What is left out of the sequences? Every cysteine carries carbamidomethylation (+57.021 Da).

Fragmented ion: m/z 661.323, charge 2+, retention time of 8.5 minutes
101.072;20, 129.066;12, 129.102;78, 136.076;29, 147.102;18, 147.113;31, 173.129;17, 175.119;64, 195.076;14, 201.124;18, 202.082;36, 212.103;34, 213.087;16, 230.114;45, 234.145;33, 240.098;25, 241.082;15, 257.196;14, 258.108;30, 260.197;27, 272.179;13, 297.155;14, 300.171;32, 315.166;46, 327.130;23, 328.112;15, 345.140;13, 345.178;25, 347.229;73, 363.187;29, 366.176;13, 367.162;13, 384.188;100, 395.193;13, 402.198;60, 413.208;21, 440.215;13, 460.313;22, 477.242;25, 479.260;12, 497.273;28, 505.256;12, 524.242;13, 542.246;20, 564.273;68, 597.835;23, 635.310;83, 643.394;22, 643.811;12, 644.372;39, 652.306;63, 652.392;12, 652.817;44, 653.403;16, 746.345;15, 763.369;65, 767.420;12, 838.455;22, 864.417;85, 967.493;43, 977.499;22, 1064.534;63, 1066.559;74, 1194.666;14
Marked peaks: {"175.12": "y1", "477.24": "y5", "564.27": "y6", "635.31": "y7", "763.37": "y8", "864.42": "y9", "977.50": "y10", "1064.53": "y11", "258.11": "b2", "345.14": "b3", "746.35": "y8-NH3", "240.10": "b2-H2O", "241.08": "b2-NH3", "327.13": "b3-H2O", "328.11": "b3-NH3", "440.22": "b4-H2O", "542.25": "b5-NH3", "101.07": "a1", "230.11": "a2", "173.13": "int SL-CO", "201.12": "int SL"}
Best hit: QESLTQASGSASR
Est. probability: 99%
Modifications: none; Chemical formula: C51H88N18O23; Calculated mass: 1320.6270 Da; Explained intensity: 37%; Bond coverage: 8 of 12; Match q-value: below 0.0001; From protein: Uncharacterized protein (CHLRE_16g682850v5, A0A2K3CUY1); Protein positions: 591-603; Taxon: Chlamydomonas reinhardtii; Neutral mass: 1320.631 Da

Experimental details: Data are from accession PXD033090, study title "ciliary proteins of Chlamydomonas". The sample analysed here came from Chlamydomonas reinhardtii. Cilia isolated by pH shock deciliation and sucrose gradient; RIPA lysis, acetone precipitation, reduction/alkylation, trypsin digestion in SDC; nano-LC C18 (EASY-nLC1200) on Q Exactive HF-X, DDA top 20 HCD; label-free quantification. Conditions of this sample: strain: 21gr (CC-1690, mt+); genotype: wild type; material: cilia. Proteins were cut into peptides with trypsin. Fragmentation was carried out by HCD.